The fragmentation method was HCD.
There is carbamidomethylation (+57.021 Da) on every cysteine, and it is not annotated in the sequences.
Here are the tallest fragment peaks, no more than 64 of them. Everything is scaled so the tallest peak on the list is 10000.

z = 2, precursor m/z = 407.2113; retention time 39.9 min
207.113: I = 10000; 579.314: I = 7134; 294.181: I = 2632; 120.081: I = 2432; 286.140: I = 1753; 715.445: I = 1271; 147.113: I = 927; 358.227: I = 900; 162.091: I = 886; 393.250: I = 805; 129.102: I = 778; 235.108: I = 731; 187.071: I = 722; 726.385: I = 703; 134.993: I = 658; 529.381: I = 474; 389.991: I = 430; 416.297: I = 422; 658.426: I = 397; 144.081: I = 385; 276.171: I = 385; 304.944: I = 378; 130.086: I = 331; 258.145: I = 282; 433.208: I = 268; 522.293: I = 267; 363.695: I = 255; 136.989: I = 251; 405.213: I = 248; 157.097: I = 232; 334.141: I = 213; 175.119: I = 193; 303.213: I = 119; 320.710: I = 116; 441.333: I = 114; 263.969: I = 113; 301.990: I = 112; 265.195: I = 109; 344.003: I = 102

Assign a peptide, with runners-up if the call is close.
SFGEVFK
How sure: 99%

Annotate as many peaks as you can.
120.08 → Imm-F
129.10 → y1-H2O
130.09 → y1-NH3
147.11 → y1
187.07 → internal GE
207.11 → a2
235.11 → b2
276.17 → y2-H2O
286.14 → internal GEV
294.18 → y2
334.14 → internal FGE
363.70 → y6^2
393.25 → y3
433.21 → internal FGEV
522.29 → y4
579.31 → y5
726.39 → y6

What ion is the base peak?
The annotation at m/z 207.113 is a2, which stands for the first 2 residues (SF), charge 1+, minus CO.

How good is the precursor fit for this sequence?
Since the calculated m/z is 407.2107, the error works out to +1.5 ppm.

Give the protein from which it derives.
Serine/threonine-protein kinase 24 (STK24, Q9Y6E0), residues 46 to 52 (shared; other genes: 1).